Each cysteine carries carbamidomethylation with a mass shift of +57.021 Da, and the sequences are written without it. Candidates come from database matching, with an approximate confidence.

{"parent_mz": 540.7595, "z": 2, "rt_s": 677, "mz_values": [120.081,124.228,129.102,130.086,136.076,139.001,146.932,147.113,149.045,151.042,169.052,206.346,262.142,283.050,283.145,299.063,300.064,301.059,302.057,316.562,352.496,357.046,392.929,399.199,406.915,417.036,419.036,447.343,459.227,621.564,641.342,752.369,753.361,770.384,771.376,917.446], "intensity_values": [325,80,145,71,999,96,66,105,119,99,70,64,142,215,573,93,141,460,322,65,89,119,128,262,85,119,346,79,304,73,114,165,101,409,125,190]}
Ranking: {"YFENKHDK": "very high, 99%"}
PTMs: none
Precursor error: +0.8 ppm
Share of listed intensity explained: 55%
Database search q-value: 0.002
Neutral mass: 1079.504 Da
Order taken from the database: N4-K5
Assigned peaks: 147.113 y1, 262.142 y2, 399.199 y3, 641.342 y5, 770.384 y6, 917.446 y7, 459.227 y7++, 129.102 y1-H2O, 130.086 y1-NH3, 752.369 y6-H2O, 283.145 a2, 120.081 immonium F, 136.076 immonium Y

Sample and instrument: Conditions of this sample: organism: Nicotiana benthamiana. The protein sample was treated with trypsin for digestion. MS instrument: Orbitrap Exploris 480 | fragmentation: HCD.